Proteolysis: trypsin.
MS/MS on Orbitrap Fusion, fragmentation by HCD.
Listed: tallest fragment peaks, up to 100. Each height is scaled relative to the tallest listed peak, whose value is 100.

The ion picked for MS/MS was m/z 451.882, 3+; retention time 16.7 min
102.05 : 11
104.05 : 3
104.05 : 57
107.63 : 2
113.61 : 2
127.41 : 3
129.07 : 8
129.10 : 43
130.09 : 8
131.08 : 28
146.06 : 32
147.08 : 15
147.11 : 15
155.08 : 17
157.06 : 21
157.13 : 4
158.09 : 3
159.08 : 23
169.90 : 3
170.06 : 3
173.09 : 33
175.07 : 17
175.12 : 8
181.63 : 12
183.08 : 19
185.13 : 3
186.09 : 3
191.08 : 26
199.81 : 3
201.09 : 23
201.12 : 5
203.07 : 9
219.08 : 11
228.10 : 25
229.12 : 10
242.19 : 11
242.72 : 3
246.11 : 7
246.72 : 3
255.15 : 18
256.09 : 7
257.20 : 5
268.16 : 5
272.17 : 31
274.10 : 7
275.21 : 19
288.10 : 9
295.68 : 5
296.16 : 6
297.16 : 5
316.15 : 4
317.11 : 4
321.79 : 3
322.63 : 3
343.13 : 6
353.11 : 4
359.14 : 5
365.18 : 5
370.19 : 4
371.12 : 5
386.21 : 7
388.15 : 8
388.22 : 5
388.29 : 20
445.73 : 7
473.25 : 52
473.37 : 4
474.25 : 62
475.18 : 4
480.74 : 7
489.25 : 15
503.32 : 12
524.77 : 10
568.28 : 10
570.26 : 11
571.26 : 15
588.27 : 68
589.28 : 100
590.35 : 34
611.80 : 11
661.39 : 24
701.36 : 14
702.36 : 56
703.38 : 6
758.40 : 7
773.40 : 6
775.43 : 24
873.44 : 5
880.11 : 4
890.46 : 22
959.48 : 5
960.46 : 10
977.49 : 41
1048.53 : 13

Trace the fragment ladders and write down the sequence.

The precursor at m/z 451.882, charge 3+, has a neutral mass of 1352.624 Da.

y ions, from the C-terminus, starting at water plus a proton (19.018):
y1 147.11: +128.09 = K
y2 275.21: +128.10 = K
y3 388.29: +113.08 = L/I
y4 503.32: +115.03 = D
y5 590.35: +87.03 = S
y6 661.39: +71.04 = A
y7 775.43: +114.04 = N
y8 890.46: +115.03 = D
y9 977.49: +87.03 = S
y10 1048.53: +71.04 = A
Subtracting the last y ion from MH+: 305.10 = a gap (residues unknown)

Sequence with mass gaps: (305.10 Da)ASDNASDLKK. I and L are not distinguished.

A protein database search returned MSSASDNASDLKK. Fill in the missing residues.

MSS accounts for the 305.10 gap (calc. 305.105).
Total: 1352.624 Da calculated, 1352.624 Da from the precursor.

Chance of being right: 99%
Ions assigned: y1 147.11; y2 275.21; y3 388.29; y4 503.32; y5 590.35; y5++ 295.68; y6 661.39; y7 775.43; y7++ 388.22; y8 890.46; y8++ 445.73; y9 977.49; y9++ 489.25; y10 1048.53; y10++ 524.77; y11++ 568.28; y12++ 611.80; b2 219.08; y1-H2O 129.10; y1-NH3 130.09; y2-H2O 257.20; y7-NH3 758.40; y8-NH3 873.44; y9-H2O 959.48; y9-NH3 960.46; y9-NH3++ 480.74; b3-H2O 288.10; b4-H2O 359.14; a2 191.08; int SSA-H2O 228.10; int SSA 246.11; int ASD-H2O 256.09; int ASD 274.10; int SDL 316.15; int SDN 317.11; int ASDN 388.15; imm M 104.05